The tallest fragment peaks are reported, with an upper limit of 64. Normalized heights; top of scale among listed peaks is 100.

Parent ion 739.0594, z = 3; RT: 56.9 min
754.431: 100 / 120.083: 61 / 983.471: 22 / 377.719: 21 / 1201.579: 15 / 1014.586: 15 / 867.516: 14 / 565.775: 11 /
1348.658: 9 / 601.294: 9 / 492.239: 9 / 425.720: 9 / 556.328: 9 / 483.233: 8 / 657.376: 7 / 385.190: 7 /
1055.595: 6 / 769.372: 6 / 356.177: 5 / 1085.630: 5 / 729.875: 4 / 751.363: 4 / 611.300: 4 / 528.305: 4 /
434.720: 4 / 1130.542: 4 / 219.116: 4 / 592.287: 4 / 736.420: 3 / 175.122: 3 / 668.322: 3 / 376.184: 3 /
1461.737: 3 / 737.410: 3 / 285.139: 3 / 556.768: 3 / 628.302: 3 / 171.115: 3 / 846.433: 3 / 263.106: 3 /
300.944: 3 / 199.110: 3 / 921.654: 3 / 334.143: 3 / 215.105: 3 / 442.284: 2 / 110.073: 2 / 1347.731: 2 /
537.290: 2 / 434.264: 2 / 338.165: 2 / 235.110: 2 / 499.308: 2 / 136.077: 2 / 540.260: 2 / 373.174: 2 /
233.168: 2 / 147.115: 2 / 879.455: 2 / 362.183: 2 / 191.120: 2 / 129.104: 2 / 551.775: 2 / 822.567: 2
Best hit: HFAPSAGTVDFAFLPTGGPGIR (0.99)
Modifications: none; Monoisotopic mass: 2214.1222 Da; Precursor error: +15.4 ppm; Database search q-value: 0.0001; Protein: biotin carboxylase (C122C_0889, A0A9Q3SXG6); Residues: 347-368; Taxon: Leuconostoc gasicomitatum; Observed mass: 2214.156 Da; Residues whose order the peaks leave open: H1-F2, P4-S5, P19-I21
Explained peaks:
110.073 immonium H
120.083 immonium F
171.115 GI internal
175.122 y1
191.120 FA-CO internal
199.110 PT internal
215.105 VD internal
219.116 FA internal
235.110 DF-CO internal
263.106 DF internal
285.139 b2
334.143 DFA internal
338.165 b3-H2O
356.177 b3
373.174 GTVD internal
376.184 b8-H2O^2
377.719 y8^2
385.190 b8^2
425.720 b9-H2O^2
434.264 y9^2
442.284 y4
483.233 b10-H2O^2
492.239 b10^2
499.308 y5
540.260 b5
556.328 y6
556.768 b11-H2O^2
565.775 b11^2
592.287 b12-H2O^2
601.294 b12^2
611.300 b6
657.376 y7
668.322 b7
736.420 y8-H2O
737.410 y8-NH3
751.363 b8-H2O
754.431 y8
769.372 b8
867.516 y9
983.471 b10
1014.586 y10
1085.630 y11
1130.542 b11
1201.579 b12
1347.731 y13
1348.658 b13
1461.737 b14

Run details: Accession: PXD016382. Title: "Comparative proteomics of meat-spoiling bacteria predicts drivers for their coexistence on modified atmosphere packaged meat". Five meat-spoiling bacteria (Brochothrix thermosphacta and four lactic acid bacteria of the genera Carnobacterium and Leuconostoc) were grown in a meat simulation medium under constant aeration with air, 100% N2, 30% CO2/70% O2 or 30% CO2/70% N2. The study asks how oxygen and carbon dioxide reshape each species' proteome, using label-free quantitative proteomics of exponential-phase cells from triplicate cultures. The sample: material: bacterial cells; medium: meat simulation medium; time: exponential growth phase. Digest: trypsin. Instrument: Q Exactive HF-X; fragmentation: HCD.